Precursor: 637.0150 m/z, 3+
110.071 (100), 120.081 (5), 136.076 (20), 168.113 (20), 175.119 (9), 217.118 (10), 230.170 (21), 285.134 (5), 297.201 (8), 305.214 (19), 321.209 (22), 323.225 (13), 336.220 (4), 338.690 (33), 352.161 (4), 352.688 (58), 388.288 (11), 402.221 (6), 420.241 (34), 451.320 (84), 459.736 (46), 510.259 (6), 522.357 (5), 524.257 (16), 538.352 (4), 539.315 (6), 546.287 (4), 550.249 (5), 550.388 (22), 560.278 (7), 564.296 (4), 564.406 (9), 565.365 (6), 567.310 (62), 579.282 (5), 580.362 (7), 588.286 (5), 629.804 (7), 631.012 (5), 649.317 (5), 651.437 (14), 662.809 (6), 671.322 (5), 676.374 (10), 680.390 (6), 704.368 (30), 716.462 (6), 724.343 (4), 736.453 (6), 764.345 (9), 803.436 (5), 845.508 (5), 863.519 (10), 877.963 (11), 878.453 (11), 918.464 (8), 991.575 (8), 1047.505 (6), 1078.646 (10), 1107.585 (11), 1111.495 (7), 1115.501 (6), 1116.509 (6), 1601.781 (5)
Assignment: (+304.21)-DFHVDEQT(-18.01)TVK(+304.21)
Estimated probability: 90%
Other possibilities: none in contention
Modified residues: a TMTpro tag on the N-terminus, dehydration on T8 and a TMTpro tag on K11 | Elemental formula: C73[13C]14H135N17[15N]4O26 | Monoisotopic mass: 1908.0238 Da | Cleavages seen: 10 of 10 | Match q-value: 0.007 | Protein's organism: Bos taurus | Neutral mass: 1908.023 Da
Interpreted peaks:
110.07: immonium H
120.08: immonium F
285.13: int(FH)
305.21: whole tag
352.16: int(HVD)
352.69: b3^2
402.22: b4^2
420.24: b1
451.32: y1
459.74: b5^2
524.26: b6^2
539.32: a2
550.39: y2
567.31: b2
579.28: b7-H2O^2
588.29: b7^2
629.80: b8^2
631.01: precursor-H2O^3
651.44: y3
671.32: b9-H2O^2
676.37: a3
704.37: b3
716.46: y4-H2O
803.44: b4
845.51: y5-NH3
918.46: b5
991.58: y6
1047.51: b6

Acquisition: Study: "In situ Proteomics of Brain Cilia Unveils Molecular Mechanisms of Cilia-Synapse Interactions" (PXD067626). Organism of origin: Mus musculus. Recorded for this sample: extract: streptavidin-enriched biotinylated proteins; fraction: fraction 3. Protein cleavage by trypsin. Fragmentation by HCD.